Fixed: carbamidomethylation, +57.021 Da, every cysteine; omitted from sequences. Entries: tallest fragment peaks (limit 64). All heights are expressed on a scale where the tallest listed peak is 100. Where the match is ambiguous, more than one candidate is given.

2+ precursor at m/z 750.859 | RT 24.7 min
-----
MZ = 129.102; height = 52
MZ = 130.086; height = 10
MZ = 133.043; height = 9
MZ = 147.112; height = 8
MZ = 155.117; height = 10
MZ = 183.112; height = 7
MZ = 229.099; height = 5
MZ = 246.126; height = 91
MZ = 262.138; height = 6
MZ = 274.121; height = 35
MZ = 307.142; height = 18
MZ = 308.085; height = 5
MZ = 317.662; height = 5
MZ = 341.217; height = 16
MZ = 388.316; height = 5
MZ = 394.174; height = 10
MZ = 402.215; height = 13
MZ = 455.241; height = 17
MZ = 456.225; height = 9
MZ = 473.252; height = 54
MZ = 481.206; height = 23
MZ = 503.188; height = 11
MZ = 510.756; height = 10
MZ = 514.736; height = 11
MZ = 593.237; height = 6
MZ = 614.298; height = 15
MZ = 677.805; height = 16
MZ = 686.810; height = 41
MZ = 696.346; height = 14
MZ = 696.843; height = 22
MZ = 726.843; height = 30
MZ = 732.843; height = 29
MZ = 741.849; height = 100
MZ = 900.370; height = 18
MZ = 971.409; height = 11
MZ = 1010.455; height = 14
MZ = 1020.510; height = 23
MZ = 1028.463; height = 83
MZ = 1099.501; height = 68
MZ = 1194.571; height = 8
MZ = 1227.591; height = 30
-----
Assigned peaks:
y1: 147.112
y2: 307.142
y3: 394.174
y4: 481.206
y9: 1028.463
y9 2+: 514.736
y10: 1099.501
y11: 1227.591
y11 2+: 614.298
b2: 274.121
b3: 402.215
b4: 473.252
b9: 1020.510
b9 2+: 510.756
b11: 1194.571
b12 2+: 677.805
y1-H2O: 129.102
y1-NH3: 130.086
y9-H2O: 1010.455
b4-H2O: 455.241
b4-NH3: 456.225
a1: 133.043
a2: 246.126
precursor-H2O 2+: 741.849
Peptide call: CLKAPILSDSSCK, carrying a sodium ion in place of a proton (+21.982 Da) at an undetermined site, 90%
Protein match: Serine protease 1 (PRSS1, P00760) | Protein positions: 160-172 | Organism: Bos taurus

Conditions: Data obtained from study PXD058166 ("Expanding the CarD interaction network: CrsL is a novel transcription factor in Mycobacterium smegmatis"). In terms of species, the sample is from Mycolicibacterium smegmatis. Experimental condition: material: cells; genotype: CarD-FLAG; treatment: anhydrotetracycline induction; dose: 1 ng/mL anhydrotetracycline; time: exponential phase (6 h); medium: Middlebrook 7H9 with 0.2% glycerol and 0.05% Tween 80; extract: anti-FLAG immunoprecipitation eluate. The proteins underwent trypsin digestion. Which instrument and fragmentation? Orbitrap Fusion Lumos and HCD.